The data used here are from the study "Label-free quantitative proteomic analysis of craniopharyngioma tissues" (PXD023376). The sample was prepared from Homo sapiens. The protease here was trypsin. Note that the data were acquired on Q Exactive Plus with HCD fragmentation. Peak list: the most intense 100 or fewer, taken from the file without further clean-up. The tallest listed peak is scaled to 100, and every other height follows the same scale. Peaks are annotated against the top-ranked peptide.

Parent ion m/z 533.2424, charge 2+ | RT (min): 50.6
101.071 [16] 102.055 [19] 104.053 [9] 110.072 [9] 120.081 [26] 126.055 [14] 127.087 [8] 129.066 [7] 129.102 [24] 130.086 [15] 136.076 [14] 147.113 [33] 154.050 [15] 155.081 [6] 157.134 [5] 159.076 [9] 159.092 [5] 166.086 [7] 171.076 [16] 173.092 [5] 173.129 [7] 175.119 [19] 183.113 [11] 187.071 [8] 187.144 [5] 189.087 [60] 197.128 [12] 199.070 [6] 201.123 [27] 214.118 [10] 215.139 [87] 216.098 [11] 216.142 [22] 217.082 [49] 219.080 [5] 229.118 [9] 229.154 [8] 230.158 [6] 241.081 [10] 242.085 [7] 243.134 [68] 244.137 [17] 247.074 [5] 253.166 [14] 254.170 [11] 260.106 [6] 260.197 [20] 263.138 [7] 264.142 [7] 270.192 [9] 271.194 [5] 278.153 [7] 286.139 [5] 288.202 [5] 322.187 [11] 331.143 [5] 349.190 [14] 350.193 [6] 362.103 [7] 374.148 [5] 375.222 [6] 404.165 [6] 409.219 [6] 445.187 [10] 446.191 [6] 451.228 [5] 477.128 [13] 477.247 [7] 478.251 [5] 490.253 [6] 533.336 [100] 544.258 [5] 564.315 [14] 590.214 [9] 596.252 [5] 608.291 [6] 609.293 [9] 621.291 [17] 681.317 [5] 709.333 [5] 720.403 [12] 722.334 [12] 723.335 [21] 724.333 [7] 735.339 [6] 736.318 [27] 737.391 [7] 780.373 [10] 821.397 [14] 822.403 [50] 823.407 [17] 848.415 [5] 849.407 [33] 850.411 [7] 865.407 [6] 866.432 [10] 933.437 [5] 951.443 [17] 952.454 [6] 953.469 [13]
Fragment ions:
147.113	y1
736.318	y6
201.123	a2
129.102	y1-H2O
102.055	Imm-E
621.291	y5
130.086	y1-NH3
229.118	b2
104.053	Imm-M
278.153	y2
544.258	b5
Suggested sequence: DITDVDEMK (confidence 0.90)
PTMs: none
Error: +0.6 ppm
Explained intensity: 14%
Bonds covered: 6 of 8
Source protein: RAD50-interacting protein 1 (RINT1, Q6NUQ1)
Residues: 466-474
Protein's organism: Homo sapiens
Neutral mass: 1064.470 Da